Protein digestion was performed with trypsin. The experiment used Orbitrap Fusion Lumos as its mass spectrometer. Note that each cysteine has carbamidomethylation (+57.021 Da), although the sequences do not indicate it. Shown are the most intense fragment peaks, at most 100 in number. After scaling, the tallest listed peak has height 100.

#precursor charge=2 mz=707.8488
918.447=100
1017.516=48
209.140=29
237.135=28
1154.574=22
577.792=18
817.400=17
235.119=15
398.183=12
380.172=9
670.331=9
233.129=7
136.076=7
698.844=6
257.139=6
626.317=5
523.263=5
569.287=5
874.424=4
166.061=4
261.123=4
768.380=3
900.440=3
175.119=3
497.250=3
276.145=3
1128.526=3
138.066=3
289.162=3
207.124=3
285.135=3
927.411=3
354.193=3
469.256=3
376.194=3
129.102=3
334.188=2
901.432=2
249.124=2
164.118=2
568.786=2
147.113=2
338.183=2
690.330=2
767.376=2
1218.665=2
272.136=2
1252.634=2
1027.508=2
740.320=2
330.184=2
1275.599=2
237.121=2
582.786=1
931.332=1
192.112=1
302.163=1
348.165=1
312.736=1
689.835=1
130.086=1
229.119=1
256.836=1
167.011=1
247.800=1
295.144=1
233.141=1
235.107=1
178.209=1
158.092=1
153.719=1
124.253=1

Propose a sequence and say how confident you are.
YPHVTFFFSGGR, 99%

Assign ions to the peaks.
| m/z | ion |
|---|---|
| 136.08 | imm. Y |
| 158.09 | y1-NH3 |
| 175.12 | y1 |
| 207.12 | internal-PH-CO |
| 209.14 | internal-HV-CO |
| 233.13 | a2 |
| 235.11 | internal-FS |
| 235.12 | internal-PH |
| 237.14 | internal-HV |
| 249.12 | internal-TF |
| 261.12 | b2 |
| 272.14 | y3-NH3 |
| 289.16 | y3 |
| 295.14 | internal-FF |
| 334.19 | internal-PHV |
| 338.18 | internal-HVT |
| 376.19 | y4 |
| 380.17 | b3-H2O |
| 398.18 | b3 |
| 469.26 | a4 |
| 497.25 | b4 |
| 523.26 | y5 |
| 568.79 | y10-H2O++ |
| 577.79 | y10++ |
| 626.32 | y11++ |
| 670.33 | y6 |
| 698.84 | prec-H2O++ |
| 817.40 | y7 |
| 874.42 | b7-H2O |
| 900.44 | y8-H2O |
| 918.45 | y8 |
| 1017.52 | y9 |
| 1154.57 | y10 |

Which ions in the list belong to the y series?
y1, y3, y4, y5, y6, y7, y8, y9, y10 and y11.

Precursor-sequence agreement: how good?
The error is +0.1 ppm, given a calculated m/z of 707.8488.

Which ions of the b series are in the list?
b2, b3 and b4.